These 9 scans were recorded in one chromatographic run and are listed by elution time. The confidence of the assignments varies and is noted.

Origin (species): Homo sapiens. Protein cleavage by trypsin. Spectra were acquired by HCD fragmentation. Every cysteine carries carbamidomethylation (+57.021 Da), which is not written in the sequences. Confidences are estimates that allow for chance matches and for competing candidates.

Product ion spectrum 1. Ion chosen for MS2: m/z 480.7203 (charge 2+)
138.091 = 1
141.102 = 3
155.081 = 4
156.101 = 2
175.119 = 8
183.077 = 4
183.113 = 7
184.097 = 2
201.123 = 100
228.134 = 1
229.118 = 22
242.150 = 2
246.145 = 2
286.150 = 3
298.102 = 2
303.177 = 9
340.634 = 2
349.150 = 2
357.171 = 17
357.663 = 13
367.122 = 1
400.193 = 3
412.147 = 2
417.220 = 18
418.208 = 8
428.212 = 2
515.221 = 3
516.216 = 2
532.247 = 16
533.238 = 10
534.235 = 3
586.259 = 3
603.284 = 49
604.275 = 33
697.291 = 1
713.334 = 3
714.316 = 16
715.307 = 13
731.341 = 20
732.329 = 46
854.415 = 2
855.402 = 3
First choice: DLQ[Deamidated]ADNQR
How sure: weak
Next best: DLQADNQR selected as M+1, weak
Interpreted peaks for the first candidate:
- y1+, 175.119
- y2+, 303.177
- y3+, 417.220
- y4+, 532.247
- y5+, 603.284
- y6+, 732.329
- b2+, 229.118
- y2-NH3+, 286.150
- y3-NH3+, 400.193
- y4-NH3+, 515.221
- y5-NH3+, 586.259
- y6-H2O+, 714.316
- y6-H2O++, 357.663
- a2+, 201.123

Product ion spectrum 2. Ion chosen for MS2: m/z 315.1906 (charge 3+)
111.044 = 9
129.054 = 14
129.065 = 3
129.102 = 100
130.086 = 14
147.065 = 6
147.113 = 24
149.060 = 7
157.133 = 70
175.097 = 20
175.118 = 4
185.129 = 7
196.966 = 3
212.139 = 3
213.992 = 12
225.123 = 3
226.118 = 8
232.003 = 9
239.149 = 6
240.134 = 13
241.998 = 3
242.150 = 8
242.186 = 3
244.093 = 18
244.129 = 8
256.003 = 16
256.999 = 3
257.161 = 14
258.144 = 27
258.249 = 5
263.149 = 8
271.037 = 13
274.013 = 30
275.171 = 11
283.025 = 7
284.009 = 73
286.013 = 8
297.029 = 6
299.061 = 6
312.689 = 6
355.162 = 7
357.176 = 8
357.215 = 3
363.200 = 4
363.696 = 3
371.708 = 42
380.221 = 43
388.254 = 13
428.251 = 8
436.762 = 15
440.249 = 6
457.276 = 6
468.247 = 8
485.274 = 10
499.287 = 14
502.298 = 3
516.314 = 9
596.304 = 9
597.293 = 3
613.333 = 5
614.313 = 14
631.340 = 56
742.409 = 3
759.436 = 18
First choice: AIKDQLQK
How sure: very strong
Next best: none
Interpreted peaks:
- y1+, 147.113
- y2+, 275.171
- y3+, 388.254
- y4+, 516.314
- y5+, 631.340
- y6+, 759.436
- y6++, 380.221
- y7++, 436.762
- b2+, 185.129
- b4+, 428.251
- y1-H2O+, 129.102
- y1-NH3+, 130.086
- y2-H2O+, 257.161
- y2-NH3+, 258.144
- y4-NH3+, 499.287
- y5-H2O+, 613.333
- y5-NH3+, 614.313
- y6-NH3+, 742.409
- y6-NH3++, 371.708
- a2+, 157.133
- int(QL), 242.150
- int(IK), 242.186
- int(DQ), 244.093
- int(KD), 244.129
- int(DQL), 357.176
- int(IKD), 357.215
- int(IKDQ), 485.274

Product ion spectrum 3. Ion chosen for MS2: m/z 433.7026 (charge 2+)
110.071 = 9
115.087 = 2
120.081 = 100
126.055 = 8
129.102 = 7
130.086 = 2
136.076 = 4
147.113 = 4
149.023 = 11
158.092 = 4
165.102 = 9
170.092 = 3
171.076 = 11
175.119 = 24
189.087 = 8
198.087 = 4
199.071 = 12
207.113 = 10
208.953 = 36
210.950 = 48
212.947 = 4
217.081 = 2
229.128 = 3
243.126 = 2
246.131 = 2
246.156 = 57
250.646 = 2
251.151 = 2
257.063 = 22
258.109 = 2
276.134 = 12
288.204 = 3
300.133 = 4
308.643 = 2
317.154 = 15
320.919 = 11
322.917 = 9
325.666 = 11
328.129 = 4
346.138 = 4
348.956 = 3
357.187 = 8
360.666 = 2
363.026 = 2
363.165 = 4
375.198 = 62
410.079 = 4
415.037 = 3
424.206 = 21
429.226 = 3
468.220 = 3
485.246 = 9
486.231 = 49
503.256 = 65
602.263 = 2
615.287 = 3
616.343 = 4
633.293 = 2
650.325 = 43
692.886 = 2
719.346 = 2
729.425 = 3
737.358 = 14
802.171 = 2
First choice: Q[Deamidated]SFQEAR
How sure: very strong
Next best: none
Interpreted peaks:
- y1+, 175.119
- y2+, 246.156
- y3+, 375.198
- y4+, 503.256
- y5+, 650.325
- y5++, 325.666
- y6+, 737.358
- b2+, 217.081
- y1-NH3+, 158.092
- y2-NH3+, 229.128
- y3-H2O+, 357.187
- y4-H2O+, 485.246
- y4-NH3+, 486.231
- y4-H2O++, 243.126
- y5-NH3+, 633.293
- y5-NH3++, 317.154
- y6-H2O+, 719.346
- y6-NH3++, 360.666
- b2-H2O+, 199.071
- b3-H2O+, 346.138
- a2+, 189.087
- int(QE), 258.109
- int(FQ), 276.134
- int(SFQ), 363.165
- Imm-F, 120.081

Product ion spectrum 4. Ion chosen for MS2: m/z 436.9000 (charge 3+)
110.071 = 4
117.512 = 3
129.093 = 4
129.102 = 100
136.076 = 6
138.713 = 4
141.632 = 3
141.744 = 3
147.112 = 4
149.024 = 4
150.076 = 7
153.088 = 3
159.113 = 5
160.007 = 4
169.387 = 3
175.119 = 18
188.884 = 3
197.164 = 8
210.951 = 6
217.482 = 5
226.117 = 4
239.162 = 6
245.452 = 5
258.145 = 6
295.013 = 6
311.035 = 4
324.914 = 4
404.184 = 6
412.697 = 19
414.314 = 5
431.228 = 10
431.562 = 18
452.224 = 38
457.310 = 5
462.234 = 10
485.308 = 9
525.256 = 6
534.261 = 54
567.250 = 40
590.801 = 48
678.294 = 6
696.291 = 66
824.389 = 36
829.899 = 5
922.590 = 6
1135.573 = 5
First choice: KLGSVKEDYNR
How sure: very strong
Next best: none
Interpreted peaks:
- y1+, 175.119
- y3+, 452.224
- y4+, 567.250
- y5+, 696.291
- y6+, 824.389
- y6++, 412.697
- y7++, 462.234
- y9++, 534.261
- y10++, 590.801
- b5+, 485.308
- y6-NH3++, 404.184
- y9-H2O++, 525.256
- a5+, 457.310
- precursor-NH3+++, 431.228
- int(KE), 258.145
- Imm-Y, 136.076

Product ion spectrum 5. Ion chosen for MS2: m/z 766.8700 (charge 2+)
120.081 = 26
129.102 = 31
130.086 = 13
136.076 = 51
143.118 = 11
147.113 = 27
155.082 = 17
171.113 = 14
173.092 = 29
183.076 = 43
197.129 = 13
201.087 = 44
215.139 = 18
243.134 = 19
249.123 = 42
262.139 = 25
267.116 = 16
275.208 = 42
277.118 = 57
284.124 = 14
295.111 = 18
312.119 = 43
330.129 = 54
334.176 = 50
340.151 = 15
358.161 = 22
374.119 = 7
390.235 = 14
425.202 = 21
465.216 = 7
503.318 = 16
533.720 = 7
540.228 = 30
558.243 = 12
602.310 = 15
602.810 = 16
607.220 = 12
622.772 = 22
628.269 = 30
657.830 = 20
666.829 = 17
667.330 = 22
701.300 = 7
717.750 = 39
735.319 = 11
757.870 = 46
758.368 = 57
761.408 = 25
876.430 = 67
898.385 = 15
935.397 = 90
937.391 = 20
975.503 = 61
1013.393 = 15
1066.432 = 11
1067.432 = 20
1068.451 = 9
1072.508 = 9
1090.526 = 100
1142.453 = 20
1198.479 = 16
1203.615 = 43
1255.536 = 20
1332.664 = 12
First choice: EAELDVN[Deamidated]EELDKK
How sure: very strong
Next best: none
Interpreted peaks:
- y1+, 147.113
- y2+, 275.208
- y3+, 390.235
- y4+, 503.318
- y6+, 761.408
- y7+, 876.430
- y8+, 975.503
- y9+, 1090.526
- y10+, 1203.615
- y10++, 602.310
- y11+, 1332.664
- y11++, 666.829
- b2+, 201.087
- b3+, 330.129
- b5+, 558.243
- y1-H2O+, 129.102
- y1-NH3+, 130.086
- y9-H2O+, 1072.508
- y11-H2O++, 657.830
- b2-H2O+, 183.076
- b3-H2O+, 312.119
- b4-H2O+, 425.202
- b5-H2O+, 540.228
- b9-NH3+, 1013.393
- a2+, 173.092
- precursor-H2O++, 757.870
- int(EL-CO), 215.139
- int(EL), 243.134
- int(ELD-H2O), 340.151
- int(ELD), 358.161
- int(N[Deamidated]EE), 374.119
- y10++ iso1, 602.810
- y11++ iso1, 667.330
- precursor-H2O++ iso1, 758.368

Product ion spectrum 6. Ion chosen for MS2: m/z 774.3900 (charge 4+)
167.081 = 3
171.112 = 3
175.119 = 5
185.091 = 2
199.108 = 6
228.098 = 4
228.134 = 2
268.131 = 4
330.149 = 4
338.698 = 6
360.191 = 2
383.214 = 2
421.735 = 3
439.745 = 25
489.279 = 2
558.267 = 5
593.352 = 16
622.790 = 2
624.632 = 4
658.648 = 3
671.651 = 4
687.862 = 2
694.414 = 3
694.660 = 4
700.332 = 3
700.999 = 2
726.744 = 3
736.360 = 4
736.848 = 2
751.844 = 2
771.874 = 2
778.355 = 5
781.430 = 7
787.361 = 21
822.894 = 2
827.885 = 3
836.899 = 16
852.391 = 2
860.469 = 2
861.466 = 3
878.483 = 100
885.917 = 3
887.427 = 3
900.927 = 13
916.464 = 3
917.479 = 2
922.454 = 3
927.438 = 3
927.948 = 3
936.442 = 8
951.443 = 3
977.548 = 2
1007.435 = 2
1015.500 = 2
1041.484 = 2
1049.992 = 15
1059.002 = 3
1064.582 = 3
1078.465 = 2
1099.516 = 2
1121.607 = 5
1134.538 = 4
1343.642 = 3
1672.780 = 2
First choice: TPMPSSVEAERTDTAVQATGSVPSTPIAHR selected as M+1
How sure: strong
Next best: none
Interpreted peaks:
- y1+, 175.119
- y3+, 383.214
- y5+, 593.352
- y7+, 781.430
- y8+, 878.483
- y8++, 439.745
- y9+, 977.548
- y9++, 489.279
- y10+, 1064.582
- y11+, 1121.607
- b2+, 199.108
- b3+, 330.149
- b7+, 700.332
- b14++, 751.844
- b15++, 787.361
- b16+, 1672.780
- b16++, 836.899
- b17++, 900.927
- b18++, 936.442
- b21++, 1059.002
- y6-H2O++, 338.698
- y8-H2O+, 860.469
- b15-H2O++, 778.355
- b16-H2O++, 827.885
- b18-H2O++, 927.438
- b21-H2O++, 1049.992
- b22-H2O++, 1099.516
- a2+, 171.112
- int(PS-H2O), 167.081
- int(PS), 185.091
- int(VQ), 228.134
- y8-H2O+ iso1, 861.466
- b18-H2O++ iso1, 927.948

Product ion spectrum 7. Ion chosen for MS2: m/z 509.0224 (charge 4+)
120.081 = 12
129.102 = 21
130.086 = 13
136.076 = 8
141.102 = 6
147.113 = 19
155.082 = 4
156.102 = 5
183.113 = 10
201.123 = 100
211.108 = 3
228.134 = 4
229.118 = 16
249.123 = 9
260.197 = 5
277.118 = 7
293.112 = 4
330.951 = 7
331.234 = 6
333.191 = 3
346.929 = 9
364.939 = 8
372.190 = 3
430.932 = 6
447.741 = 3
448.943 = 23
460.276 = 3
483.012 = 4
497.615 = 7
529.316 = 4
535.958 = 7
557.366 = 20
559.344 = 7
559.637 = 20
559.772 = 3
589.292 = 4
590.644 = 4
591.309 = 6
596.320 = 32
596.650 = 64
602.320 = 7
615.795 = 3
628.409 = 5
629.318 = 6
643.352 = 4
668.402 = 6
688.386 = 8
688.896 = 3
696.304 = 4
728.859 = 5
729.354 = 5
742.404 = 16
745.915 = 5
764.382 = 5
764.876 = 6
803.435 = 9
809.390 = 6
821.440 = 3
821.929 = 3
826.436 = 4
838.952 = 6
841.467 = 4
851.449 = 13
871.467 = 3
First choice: DLQADNQRLKYEVEALK
How sure: very strong
Next best: none
Interpreted peaks:
- y1+, 147.113
- y2+, 260.197
- y3+, 331.234
- y4+, 460.276
- y5+, 559.344
- y6+, 688.386
- y7+, 851.449
- y11++, 688.896
- y12++, 745.915
- y12+++, 497.615
- y13++, 803.435
- y13+++, 535.958
- y14++, 838.952
- y14+++, 559.637
- y15+++, 602.320
- b2+, 229.118
- y1-H2O+, 129.102
- y1-NH3+, 130.086
- b2-H2O+, 211.108
- b12-H2O++, 728.859
- b12-NH3++, 729.354
- a2+, 201.123
- int(YE), 293.112
- Imm-Y, 136.076

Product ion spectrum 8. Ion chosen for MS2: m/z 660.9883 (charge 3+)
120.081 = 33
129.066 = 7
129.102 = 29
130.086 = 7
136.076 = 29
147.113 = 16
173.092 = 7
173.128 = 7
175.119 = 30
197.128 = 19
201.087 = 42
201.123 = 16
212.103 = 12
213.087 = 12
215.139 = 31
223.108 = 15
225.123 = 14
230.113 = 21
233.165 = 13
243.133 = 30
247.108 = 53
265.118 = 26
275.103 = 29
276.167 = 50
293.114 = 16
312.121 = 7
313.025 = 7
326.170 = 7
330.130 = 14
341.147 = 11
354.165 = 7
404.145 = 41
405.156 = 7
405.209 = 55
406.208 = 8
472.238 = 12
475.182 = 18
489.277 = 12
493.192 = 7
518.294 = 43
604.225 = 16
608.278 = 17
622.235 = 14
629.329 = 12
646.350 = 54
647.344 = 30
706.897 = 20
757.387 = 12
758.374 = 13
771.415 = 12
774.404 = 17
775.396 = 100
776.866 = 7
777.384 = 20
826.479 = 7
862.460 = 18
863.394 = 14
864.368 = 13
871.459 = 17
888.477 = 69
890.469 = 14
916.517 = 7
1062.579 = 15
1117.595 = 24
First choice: EYEAELETQLQ[Deamidated]QIETR
How sure: moderate
Next best: EYEAELETQLQQ[Deamidated]IETR, very weak
Interpreted peaks for the first candidate:
- y1+, 175.119
- y2+, 276.167
- y3+, 405.209
- y4+, 518.294
- y5+, 646.350
- y6+, 775.396
- y7+, 888.477
- y9+, 1117.595
- b2+, 293.114
- b4+, 493.192
- b5+, 622.235
- b7+, 864.368
- y5-NH3+, 629.329
- y6-H2O+, 757.387
- y6-NH3+, 758.374
- y7-NH3+, 871.459
- b2-H2O+, 275.103
- b3-H2O+, 404.145
- b4-H2O+, 475.182
- b5-H2O+, 604.225
- a2+, 265.118
- int(EA-CO), 173.092
- int(EA), 201.087
- int(TQ-H2O), 212.103
- int(EL-CO), 215.139
- int(EL-H2O), 225.123
- int(TQ), 230.113
- int(EL), 243.133
- int(EAE-H2O), 312.121
- int(EAE), 330.130
- int(LETQ), 472.238
- Imm-Y, 136.076

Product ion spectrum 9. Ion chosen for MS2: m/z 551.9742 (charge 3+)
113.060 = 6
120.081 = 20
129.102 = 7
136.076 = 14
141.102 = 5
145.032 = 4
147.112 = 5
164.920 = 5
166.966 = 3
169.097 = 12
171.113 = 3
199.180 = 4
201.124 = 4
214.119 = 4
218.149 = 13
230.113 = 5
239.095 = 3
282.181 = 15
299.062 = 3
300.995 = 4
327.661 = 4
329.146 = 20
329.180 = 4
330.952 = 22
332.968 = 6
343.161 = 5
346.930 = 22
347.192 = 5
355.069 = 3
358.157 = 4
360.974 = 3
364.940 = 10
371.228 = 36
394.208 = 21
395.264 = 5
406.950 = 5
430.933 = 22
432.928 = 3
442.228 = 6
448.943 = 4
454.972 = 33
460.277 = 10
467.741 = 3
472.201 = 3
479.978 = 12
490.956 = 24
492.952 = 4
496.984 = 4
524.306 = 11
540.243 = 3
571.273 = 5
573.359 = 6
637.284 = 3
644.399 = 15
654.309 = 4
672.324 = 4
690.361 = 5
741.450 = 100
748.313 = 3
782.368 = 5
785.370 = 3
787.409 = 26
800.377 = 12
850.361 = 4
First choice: VNDIETQLPALLEAK
How sure: very strong
Next best: none
Interpreted peaks:
- y1+, 147.112
- y2+, 218.149
- y3+, 347.192
- y4+, 460.277
- y5+, 573.359
- y6+, 644.399
- y7+, 741.450
- y7++, 371.228
- b2+, 214.119
- b3+, 329.146
- b4+, 442.228
- b5+, 571.273
- b6+, 672.324
- b7+, 800.377
- y1-H2O+, 129.102
- y2-NH3+, 201.124
- y3-H2O+, 329.180
- b6-H2O+, 654.309
- b7-H2O+, 782.368
- int(LPA), 282.181
- int(NDI), 343.161
- int(LPAL), 395.264
- int(NDIE), 472.201
- int(PALLE), 524.306